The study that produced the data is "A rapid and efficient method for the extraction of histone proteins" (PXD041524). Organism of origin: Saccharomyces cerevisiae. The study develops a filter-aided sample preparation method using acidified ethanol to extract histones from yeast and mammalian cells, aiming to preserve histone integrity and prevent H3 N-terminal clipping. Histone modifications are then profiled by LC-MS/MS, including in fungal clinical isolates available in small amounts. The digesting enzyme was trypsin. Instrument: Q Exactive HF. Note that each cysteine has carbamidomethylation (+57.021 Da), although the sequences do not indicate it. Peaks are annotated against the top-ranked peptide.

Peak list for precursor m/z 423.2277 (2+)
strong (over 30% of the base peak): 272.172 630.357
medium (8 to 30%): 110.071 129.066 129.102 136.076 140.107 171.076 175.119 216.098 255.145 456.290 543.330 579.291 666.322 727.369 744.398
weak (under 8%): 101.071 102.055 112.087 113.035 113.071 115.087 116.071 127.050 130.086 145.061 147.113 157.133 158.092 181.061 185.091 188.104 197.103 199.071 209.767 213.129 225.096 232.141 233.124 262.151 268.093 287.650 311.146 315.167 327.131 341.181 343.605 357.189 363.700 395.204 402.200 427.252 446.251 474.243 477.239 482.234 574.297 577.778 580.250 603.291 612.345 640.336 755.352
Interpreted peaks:
175.119 y1
272.172 y2
456.290 y3
543.330 y4
630.357 y5
744.398 y6
216.098 b2
158.092 y1-NH3
255.145 y2-NH3
612.345 y5-H2O
727.369 y6-NH3
363.700 y6-H2O^2
199.071 b2-NH3
188.104 a2
112.087 imm. R-NH3
Sequences that fit:
#1 TNSSK[Propionyl]PR [strong]
Precursor error: +0.7 ppm; Bonds covered: 6 of 6; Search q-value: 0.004; Measured neutral mass: 844.441 Da; Residues whose order the peaks leave open: none